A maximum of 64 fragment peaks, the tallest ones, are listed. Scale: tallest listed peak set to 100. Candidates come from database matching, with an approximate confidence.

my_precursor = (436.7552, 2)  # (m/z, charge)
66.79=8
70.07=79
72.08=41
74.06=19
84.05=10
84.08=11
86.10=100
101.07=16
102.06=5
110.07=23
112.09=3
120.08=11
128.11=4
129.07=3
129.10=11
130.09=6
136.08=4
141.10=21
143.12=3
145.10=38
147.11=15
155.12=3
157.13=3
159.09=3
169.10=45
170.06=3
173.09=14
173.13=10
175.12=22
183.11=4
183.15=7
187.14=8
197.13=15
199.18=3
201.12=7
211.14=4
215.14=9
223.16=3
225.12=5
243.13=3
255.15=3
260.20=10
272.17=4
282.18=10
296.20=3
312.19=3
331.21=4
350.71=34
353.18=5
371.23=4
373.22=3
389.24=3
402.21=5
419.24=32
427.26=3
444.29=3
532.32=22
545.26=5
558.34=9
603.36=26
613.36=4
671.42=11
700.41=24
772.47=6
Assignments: 70.07 [P immonium], 74.06 [a1], 86.10 [L/I immonium], 112.09 [R-NH3 immonium], 120.08 [F immonium], 141.10 [int. AP-CO], 145.10 [a2], 169.10 [int. AP], 173.09 [b2], 175.12 [y1], 183.15 [int. LP-CO], 211.14 [int. LP], 282.18 [int. PAL], 350.71 [y6^2+], 402.21 [y3-NH3], 419.24 [y3], 532.32 [y4], 603.36 [y5], 700.41 [y6]
Ranking:
* TAPALPFR [0.98]
Chemical formula: C41H65N11O10 | Theoretical neutral mass: 871.4916 Da | Matched intensity: 62% | Bonds covered: 5 of 7 | Protein's organism: Myxococcus xanthus | Neutral mass: 871.496 Da | Stretches of unproven order: T1-A2, P6-F7
Looks chimeric with: VTLNLGVR [z=2] - 201.12 [b2], 331.21 [y3], 444.29 [y4], 558.34 [y5], 671.42 [y6], 772.47 [y7]

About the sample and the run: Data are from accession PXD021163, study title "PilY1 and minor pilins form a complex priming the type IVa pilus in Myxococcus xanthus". The biological material was derived from Myxococcus xanthus DK 1622. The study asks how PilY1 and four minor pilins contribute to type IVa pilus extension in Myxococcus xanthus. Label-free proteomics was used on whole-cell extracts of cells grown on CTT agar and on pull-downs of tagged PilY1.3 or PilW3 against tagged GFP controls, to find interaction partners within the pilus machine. Conditions of this sample: strain: DK1622 derivative. The peptides come from proteins digested with trypsin. MS used: Q Exactive.